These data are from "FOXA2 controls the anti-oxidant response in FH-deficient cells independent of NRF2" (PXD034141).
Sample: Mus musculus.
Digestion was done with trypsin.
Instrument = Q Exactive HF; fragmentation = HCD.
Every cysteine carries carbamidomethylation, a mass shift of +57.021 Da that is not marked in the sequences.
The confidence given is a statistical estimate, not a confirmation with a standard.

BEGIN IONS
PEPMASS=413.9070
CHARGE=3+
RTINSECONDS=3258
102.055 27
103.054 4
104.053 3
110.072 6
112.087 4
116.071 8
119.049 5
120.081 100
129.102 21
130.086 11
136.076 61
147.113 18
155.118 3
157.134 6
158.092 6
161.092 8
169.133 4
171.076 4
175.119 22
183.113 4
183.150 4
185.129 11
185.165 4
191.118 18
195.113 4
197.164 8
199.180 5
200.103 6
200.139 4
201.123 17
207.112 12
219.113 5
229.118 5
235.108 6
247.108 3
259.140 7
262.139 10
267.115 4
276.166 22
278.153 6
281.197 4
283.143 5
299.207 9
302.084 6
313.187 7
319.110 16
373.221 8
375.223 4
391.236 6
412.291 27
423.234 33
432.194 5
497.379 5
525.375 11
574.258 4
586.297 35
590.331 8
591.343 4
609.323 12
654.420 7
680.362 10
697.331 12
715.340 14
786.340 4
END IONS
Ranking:
1. KAVILEYFTR | 0.99
Chemical formula: C59H94N14O15
Mass error: -2.5 ppm
Cleavages seen: 8 of 9
Protein match: Ribonuclease P protein subunit p29 (Pop4, Q9CR08)
Position in protein: 54-63
Protein's organism: Mus musculus
Stretches of unproven order: K1-A2
Interpreted peaks: [(175.119, "y1"), (276.166, "y2"), (423.234, "y3"), (586.297, "y4"), (715.340, "y5"), (200.139, "b2"), (299.207, "b3"), (412.291, "b4"), (525.375, "b5"), (654.420, "b6"), (158.092, "y1-NH3"), (259.140, "y2-NH3"), (697.331, "y5-H2O"), (183.113, "b2-NH3"), (281.197, "b3-H2O"), (497.379, "a5"), (102.055, "imm(E)"), (112.087, "imm(R-NH3)"), (120.081, "imm(F)"), (136.076, "imm(Y)")]